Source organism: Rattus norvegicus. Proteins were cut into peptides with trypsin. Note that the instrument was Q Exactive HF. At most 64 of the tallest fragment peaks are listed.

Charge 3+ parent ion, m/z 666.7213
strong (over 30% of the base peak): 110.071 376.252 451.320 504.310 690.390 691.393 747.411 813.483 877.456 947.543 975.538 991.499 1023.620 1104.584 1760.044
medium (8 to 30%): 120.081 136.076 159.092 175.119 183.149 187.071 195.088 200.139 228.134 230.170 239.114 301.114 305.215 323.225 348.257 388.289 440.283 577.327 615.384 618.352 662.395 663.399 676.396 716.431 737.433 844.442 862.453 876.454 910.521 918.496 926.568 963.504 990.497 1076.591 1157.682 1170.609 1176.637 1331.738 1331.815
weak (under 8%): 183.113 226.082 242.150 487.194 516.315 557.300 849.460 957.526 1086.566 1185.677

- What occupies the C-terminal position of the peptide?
  R (arginine).

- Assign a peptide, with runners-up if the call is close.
  1. THPRPSVSLPLPTVLLDR | high, 99%

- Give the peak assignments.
  110.071 immonium H
175.119 y1
239.114 b2
516.315 y4
615.384 y5
716.431 y6
813.483 y7
844.442 b8-H2O
862.453 b8
926.568 y8
947.543 a9
957.526 b9-H2O
975.538 b9
1023.620 y9
1157.682 a11
1185.677 b11
1760.044 y16

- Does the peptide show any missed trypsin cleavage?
  It has none.

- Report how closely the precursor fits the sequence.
  m/z (calc) = 666.7213; error = -0.1 ppm.